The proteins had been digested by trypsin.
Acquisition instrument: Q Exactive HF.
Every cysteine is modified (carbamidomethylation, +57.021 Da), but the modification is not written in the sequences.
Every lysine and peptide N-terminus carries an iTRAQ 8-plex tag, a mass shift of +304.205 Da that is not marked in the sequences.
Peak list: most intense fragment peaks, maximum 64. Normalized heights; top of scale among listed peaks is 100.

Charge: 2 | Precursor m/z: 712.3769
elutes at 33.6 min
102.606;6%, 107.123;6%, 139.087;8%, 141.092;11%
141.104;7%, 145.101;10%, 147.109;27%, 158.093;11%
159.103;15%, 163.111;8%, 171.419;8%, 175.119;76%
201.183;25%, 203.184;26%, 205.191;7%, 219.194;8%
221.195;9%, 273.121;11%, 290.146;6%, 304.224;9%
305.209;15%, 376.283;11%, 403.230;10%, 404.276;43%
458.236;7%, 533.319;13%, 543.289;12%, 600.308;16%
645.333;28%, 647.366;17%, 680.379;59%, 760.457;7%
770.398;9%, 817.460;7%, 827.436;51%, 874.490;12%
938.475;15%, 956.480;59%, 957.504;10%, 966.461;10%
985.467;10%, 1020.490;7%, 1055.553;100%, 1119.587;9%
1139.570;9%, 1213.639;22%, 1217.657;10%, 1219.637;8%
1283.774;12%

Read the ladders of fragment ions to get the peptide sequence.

A precursor at m/z 712.3769 with charge 2+ means a neutral mass of 1422.739 Da.

y-ion ladder, read starting at the C-terminus, from H2O plus a proton (19.018):
y1 175.119: +156.101 = R
y2 290.146: +115.027 = D
y3 403.230: +113.084 = L/I
y? 1020.490: +617.260 = a stretch of undetermined residues
Beyond the last y ion, up to the whole peptide (MH+): 403.26 = V with the terminal +304.21

The b series goes from the N-terminus, and its starting value is a proton (1.007):
b1 404.276: +403.269 = V with the terminal +304.21
b2 533.319: +129.043 = E
b? 647.366: +114.047 = a gap consistent with N, or G + G
b? 760.457: +113.091 = L/I
b? 817.460: +57.003 = G
b? 874.490: +57.030 = G

Across the two ladders, b 874.490 to the complement of y 403.230: 147.03 = M(+15.99)

These singly charged ions give only part of the sequence: VE(114.047 Da)LGGM[Oxidation]LDR. I and L are not distinguished.

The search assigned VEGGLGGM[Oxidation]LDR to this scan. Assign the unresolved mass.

- GG: calculated 114.043, observed 114.047
Whole peptide: calculated 1422.744 Da, measured 1422.739.

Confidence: 99%
Assigned peaks: 175.12 = y1, 680.38 = precursor-64(2+), 956.48 = y10-64, 827.44 = y9-64, 404.28 = b1, 647.37 = b4, 600.31 = y6-64, 533.32 = b2, 543.29 = y5-64, 874.49 = b7, 273.12 = y2-17, 376.28 = a1, 158.09 = y1-17, 403.23 = y3, 817.46 = b6, 1020.49 = y10, 760.46 = b5, 290.15 = y2